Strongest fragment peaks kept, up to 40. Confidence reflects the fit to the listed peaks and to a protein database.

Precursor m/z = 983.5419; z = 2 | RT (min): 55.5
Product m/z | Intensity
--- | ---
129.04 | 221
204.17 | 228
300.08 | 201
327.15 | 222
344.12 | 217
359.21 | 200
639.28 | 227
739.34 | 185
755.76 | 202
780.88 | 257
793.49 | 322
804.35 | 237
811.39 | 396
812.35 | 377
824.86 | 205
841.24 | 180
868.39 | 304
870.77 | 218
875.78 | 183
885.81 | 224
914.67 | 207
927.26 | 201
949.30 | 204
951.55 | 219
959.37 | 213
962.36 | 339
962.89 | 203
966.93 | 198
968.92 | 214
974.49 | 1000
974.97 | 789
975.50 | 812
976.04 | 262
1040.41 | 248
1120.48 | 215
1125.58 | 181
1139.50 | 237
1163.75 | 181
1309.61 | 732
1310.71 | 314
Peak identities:
  204.17 y2
  811.39 y7
  1040.41 y9
  1139.50 y10
  1309.61 y12
  755.76 y14 2+
  344.12 b4
  129.04 y1-H2O
  327.15 b4-NH3
  639.28 b7-H2O
  974.49 prec-H2O 2+
  1310.71 y12 13C
Top candidate: QSGALTVGIVTKPFSFEGK
Probability: 0.90
Mods: none | Mass error: +6.2 ppm | Matched intensity: 36% | Cleavages seen: 7 of 18 | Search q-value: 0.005

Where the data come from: Sample conditions: organism: marine plankton community; material: filtered near-surface seawater particles. Protein cleavage by trypsin. The instrument was Orbitrap Fusion. The fragment scans are low resolution (about ±0.5 m/z).